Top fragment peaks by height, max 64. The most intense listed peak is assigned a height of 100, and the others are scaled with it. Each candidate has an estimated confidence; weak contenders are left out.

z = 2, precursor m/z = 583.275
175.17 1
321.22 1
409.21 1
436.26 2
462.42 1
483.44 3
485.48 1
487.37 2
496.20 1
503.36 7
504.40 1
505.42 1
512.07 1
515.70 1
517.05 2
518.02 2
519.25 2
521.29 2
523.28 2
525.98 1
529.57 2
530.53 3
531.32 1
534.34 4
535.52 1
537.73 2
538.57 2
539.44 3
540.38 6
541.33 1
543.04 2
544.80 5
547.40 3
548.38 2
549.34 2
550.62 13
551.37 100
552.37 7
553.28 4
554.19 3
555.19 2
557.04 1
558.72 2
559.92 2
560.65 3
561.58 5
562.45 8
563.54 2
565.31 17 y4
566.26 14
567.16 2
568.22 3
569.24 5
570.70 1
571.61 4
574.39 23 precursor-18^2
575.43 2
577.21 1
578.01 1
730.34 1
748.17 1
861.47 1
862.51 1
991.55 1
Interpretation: [TMT6plex]-QENENM[Oxidation]R (90%)
Chemical formula: C42[13C]4H77N14[15N]O18S | Theoretical neutral mass: 1164.5396 Da | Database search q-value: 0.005 | Source protein: Disheveled-associated activator of morphogenesis 1 (DAAM1, Q9Y4D1) | Neutral mass: 1164.535 Da | Stretches of unproven order: Q1-N3, E4-R7

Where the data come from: In terms of species, the sample is from Homo sapiens. Digestion protease: trypsin. Note that the data were acquired on Orbitrap Fusion Lumos with CID fragmentation. The fragment scans are low resolution (about ±0.5 m/z).